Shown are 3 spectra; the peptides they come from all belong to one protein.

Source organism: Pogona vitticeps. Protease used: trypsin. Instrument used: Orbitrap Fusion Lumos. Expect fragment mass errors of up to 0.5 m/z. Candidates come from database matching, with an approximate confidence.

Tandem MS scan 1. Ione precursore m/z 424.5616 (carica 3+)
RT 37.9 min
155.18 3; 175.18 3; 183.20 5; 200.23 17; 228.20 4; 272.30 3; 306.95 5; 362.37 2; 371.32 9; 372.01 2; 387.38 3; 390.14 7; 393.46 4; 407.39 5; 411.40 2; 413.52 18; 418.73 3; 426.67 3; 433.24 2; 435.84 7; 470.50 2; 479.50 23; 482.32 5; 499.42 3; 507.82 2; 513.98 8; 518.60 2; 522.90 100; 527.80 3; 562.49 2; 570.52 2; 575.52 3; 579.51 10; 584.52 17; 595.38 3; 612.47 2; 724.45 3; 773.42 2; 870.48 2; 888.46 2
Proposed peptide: NLSSEEIARPR
Estimated probability: 99%
Annotated peaks: y1 at 175.18 | a2 at 200.23 | b2 at 228.20 | y2 at 272.30 | y5++ at 306.95 | y6++ at 371.32 | b7++ at 387.38 | precursor-H2O+++ at 418.73 | y7++ at 435.84 | y8++ at 479.50 | y4-NH3 at 482.32 | y4 at 499.42 | y9++ at 522.90 | y10++ at 579.51 | y5 at 612.47 | b7 at 773.42 | y7 at 870.48

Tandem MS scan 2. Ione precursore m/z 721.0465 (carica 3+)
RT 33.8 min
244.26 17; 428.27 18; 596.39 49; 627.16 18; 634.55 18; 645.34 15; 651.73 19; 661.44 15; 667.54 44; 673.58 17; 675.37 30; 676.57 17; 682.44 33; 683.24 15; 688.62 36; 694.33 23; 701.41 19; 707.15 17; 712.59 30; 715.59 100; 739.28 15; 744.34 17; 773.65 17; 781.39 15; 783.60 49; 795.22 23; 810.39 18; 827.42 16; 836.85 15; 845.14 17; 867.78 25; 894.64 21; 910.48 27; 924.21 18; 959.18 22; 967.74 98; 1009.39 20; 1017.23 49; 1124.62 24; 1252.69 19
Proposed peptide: KVSEQTHVKDDNLAPAPSPK
Estimated probability: 99%
Annotated peaks: y2 at 244.26 | y4 at 428.27 | y6 at 596.39 | y12++ at 627.16 | b11++ at 634.55 | a6 or y18+++ at 645.34 | y7 at 667.54 | b12-H2O++ at 682.44 | b14++ at 783.60 | b7 at 810.39 | b16++ at 867.78 | y9 at 894.64 | y17++ at 924.21 | y18++ at 967.74 | y19++ at 1017.23 | y11 at 1124.62 | y12 at 1252.69

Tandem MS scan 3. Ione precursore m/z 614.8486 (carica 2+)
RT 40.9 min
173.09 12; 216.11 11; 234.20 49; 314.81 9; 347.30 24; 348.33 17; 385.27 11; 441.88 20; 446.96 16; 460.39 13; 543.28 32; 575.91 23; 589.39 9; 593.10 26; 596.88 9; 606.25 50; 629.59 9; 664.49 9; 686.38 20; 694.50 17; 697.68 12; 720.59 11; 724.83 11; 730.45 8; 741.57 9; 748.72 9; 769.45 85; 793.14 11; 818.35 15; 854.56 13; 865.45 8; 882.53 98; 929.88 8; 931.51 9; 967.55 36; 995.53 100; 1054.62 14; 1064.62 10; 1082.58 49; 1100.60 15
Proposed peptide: RSTPTPELLSK
Estimated probability: 99%
Annotated peaks: a2 or y2-H2O at 216.11 | y2 at 234.20 | y3 at 347.30 | b7++ or y7-H2O++ at 385.27 | b8++ at 441.88 | y4 at 460.39 | b5 at 543.28 | y5 at 589.39 | precursor-H2O++ at 606.25 | y6 at 686.38 | b7 at 769.45 | b8-NH3 at 865.45 | b8 at 882.53 | a9 or y9-H2O at 967.55 | b9 at 995.53 | y10-H2O or a10 at 1054.62 | b10-H2O at 1064.62 | b10 at 1082.58

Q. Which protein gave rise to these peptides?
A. SH3-containing GRB2-like protein 3-interacting protein 1 (SGIP1, A0ABM5G895).

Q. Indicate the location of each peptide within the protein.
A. NLSSEEIARPR (160-170), RSTPTPELLSK (171-181), KVSEQTHVKDDNLAPAPSPK (358-377).

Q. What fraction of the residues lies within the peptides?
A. 42 of 803 residues; coverage 5%.